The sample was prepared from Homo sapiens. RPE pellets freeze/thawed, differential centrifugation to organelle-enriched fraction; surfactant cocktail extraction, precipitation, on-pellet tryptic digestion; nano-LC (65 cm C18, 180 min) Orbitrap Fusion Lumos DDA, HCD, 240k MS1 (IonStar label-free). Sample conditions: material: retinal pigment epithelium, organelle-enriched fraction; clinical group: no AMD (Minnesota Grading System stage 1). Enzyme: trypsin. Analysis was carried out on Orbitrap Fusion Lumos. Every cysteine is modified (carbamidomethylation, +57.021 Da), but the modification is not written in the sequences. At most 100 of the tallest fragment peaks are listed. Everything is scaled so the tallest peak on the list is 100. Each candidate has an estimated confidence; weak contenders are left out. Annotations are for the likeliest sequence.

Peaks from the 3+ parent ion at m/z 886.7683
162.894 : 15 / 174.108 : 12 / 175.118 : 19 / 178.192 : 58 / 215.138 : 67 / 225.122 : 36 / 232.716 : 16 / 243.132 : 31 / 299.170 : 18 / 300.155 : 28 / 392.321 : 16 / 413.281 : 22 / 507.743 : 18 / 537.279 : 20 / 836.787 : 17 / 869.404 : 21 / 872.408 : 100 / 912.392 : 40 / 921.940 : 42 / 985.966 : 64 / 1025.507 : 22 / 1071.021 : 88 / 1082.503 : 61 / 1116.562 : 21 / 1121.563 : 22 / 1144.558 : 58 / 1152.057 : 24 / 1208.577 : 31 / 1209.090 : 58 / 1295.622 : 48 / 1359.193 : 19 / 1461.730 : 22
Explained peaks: y1 at 175.118, y4 at 537.279, y7 at 912.392, y9 at 1082.503, y12 at 1295.622, y16²⁺ at 872.408, y17²⁺ at 921.940, y18²⁺ at 985.966, y20²⁺ at 1071.021, y21²⁺ at 1144.558, y23²⁺ at 1208.577, b2 at 243.132, b3 at 300.155, b2-H2O at 225.122, a2 at 215.138, int(GLQ) at 299.170
Plausible peptides:
  ELGAFGLQVPSELGGVGLCNTQYAR plus a sodium ion in place of a proton (+21.982 Da), site not determined (prob. 0.90)
Protein match: Very long-chain specific acyl-CoA dehydrogenase, mitochondrial (ACADVL, P49748) | Taxon: Homo sapiens | Precursor neutral mass: 2657.283 Da